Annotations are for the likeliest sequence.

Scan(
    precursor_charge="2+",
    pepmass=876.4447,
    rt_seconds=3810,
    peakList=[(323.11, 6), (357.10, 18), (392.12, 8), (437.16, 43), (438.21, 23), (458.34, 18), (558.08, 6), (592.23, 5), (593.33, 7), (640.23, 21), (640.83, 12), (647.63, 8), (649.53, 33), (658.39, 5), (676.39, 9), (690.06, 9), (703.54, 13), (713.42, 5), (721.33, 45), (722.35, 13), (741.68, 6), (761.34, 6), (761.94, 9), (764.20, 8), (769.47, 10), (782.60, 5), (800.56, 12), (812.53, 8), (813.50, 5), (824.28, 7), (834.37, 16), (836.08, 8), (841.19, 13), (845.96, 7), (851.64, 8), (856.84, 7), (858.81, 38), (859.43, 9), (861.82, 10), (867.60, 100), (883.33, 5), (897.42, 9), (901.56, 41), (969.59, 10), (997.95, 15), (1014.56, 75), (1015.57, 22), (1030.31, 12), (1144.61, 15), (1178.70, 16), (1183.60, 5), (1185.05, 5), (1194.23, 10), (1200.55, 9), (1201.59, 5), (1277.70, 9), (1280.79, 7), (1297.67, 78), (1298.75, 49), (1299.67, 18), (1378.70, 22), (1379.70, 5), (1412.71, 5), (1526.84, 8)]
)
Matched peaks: {"357.10": "y3", "458.34": "y4", "800.56": "y7", "901.56": "y8", "1014.56": "y9", "1200.55": "y11", "1297.67": "y12", "649.53": "y12(2+)", "1412.71": "y13", "1526.84": "y14", "764.20": "y14(2+)", "812.53": "y15(2+)", "782.60": "y7-18", "883.33": "y8-18", "1183.60": "y11-17", "1280.79": "y12-17", "323.11": "b3-17", "437.16": "b4-18", "592.23": "b6-17", "721.33": "b7-17", "834.37": "b8-17", "1378.70": "b13-17", "867.60": "parent-18(2+)", "722.35": "b7-17 13C", "1015.57": "y9 13C", "1201.59": "y11 13C", "1298.75": "y12 13C", "1379.70": "b13-17 13C"}
Best match: QPNDPGELTNEVTPIK
Chance of being right: 50%
Could also be: QPNDPGEITNEVTPIK (confidence 50%)
Observed mass: 1750.875 Da

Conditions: Proteins were digested with trypsin. Ion dissociation was performed by CID. Fragment masses are of low resolution, good to about 0.5 m/z.